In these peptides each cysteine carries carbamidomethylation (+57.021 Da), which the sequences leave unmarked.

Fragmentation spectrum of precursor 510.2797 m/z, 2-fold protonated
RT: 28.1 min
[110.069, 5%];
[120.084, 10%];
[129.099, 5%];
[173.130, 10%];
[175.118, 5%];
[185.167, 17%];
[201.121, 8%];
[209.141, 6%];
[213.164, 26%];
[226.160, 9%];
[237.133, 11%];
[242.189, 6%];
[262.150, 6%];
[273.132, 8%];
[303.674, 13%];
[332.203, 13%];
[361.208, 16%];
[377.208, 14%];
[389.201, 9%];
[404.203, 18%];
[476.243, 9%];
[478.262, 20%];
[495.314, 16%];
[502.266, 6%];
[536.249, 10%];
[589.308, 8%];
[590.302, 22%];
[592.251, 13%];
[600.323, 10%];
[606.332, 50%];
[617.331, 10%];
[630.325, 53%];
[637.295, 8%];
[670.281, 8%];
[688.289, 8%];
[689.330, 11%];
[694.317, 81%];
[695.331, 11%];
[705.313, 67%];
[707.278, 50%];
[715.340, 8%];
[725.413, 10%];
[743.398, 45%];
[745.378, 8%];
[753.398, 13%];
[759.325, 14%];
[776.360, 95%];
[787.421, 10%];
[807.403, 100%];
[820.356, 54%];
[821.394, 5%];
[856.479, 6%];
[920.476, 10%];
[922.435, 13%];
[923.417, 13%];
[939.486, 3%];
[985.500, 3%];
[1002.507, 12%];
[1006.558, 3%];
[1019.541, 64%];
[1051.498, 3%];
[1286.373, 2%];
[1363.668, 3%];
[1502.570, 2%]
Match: VLIGTM[Oxidation]VDR
Conf.: 99%
Modified residues: oxidation on M6
Monoisotopic mass: 1018.5481 Da
Precursor mass error: -3.2 ppm
Intensity explained: 36%
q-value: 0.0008
Measured neutral mass: 1018.545 Da
Peak assignments: 175.118 = y1; 536.249 = y4; 637.295 = y5; 694.317 = y6; 807.403 = y7; 404.203 = y7++; 920.476 = y8; 630.325 = y6-CH4SO; 743.398 = y7-CH4SO; 856.479 = y8-CH4SO; 185.167 = a2; 1019.541 = prec; 695.331 = y6 isotope

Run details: Cleaved with trypsin.